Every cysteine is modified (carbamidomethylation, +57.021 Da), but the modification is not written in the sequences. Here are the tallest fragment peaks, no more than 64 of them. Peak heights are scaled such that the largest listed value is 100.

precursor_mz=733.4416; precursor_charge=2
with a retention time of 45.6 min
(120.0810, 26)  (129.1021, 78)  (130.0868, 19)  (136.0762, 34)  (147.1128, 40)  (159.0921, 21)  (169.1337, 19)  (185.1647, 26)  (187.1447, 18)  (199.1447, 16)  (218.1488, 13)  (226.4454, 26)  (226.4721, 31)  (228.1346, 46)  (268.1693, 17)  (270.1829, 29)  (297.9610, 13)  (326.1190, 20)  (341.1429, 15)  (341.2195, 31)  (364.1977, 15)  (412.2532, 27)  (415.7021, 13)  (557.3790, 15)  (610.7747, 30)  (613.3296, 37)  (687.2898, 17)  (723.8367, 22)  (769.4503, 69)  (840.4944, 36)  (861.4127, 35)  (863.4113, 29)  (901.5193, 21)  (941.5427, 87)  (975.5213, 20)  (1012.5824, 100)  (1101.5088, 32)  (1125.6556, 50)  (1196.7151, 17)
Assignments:
228.1346: int GVA
270.1829: b3
341.2195: b4
557.3790: y5
769.4503: y7
840.4944: y8
941.5427: y9
1012.5824: y10
1125.6556: y11
1196.7151: y12
Call: LGVALATAPDVIVAR (99%)
Modified residues: none
Mass error: +1.5 ppm
Explained intensity: 40%
Backbone bonds with an ion: 7 of 14
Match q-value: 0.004

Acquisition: FLAG immunoprecipitation from cell lysates; reduction with TCEP, alkylation with iodoacetamide, trypsin digestion 16 h at 37 °C, C18 cleanup; LC-MS/MS on Orbitrap, Proteome Discoverer results. The sample: organism: Mycobacterium smegmatis; material: cell lysate immunoprecipitate; treatment: anti-FLAG pull-down; time: 12 h growth. Protein cleavage by trypsin. MS2 spectra: HCD, acquired on orbitrap.